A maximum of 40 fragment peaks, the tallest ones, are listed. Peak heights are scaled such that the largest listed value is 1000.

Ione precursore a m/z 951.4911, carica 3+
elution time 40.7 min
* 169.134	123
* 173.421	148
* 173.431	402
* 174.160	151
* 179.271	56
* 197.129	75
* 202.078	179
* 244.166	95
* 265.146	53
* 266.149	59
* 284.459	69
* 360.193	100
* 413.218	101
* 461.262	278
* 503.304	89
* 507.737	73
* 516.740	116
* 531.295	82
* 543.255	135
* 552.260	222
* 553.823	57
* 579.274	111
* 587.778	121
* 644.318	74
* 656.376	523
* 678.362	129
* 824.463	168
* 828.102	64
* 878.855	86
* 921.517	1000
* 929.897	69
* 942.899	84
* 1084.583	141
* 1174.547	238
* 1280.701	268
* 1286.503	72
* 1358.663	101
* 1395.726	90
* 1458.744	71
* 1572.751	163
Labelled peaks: 244.166: y(2) +PK; 656.376: y(6); 824.463: y(8) +PA; 921.517: y(9) +P; 461.262: y(9)++; 1084.583: y(10) +Y; 1280.701: y(12) +PV; 1395.726: y(13) +D; 516.740: b(11)++; 552.260: b(12)++ +A; 1174.547: b(13) +A; 587.778: b(13)++; 644.318: b(14)++ +L; 1358.663: b(15) +A; 1572.751: b(17) +VD; 507.737: b(11)-H2O++; 543.255: b(12)-H2O++; 169.134: internal PV-CO; 197.129: internal PV; 266.149: internal PPA; 360.193: internal PVY; 413.218: internal PPAF; 531.295: internal PPAPPA
Peptide matches:
#1 AGFGKPSDASNAALAVDPVYPPAPPAFPK: 0.90
Mods: none
Calculated monoisotopic mass: 2851.4545 Da
Share of listed intensity explained: 70%
Bond coverage: 12 of 28
Neutral mass: 2851.451 Da

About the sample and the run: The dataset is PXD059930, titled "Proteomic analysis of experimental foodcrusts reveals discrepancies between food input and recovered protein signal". Protein digestion was performed with trypsin. Instrument: Orbitrap Fusion; fragmentation: HCD.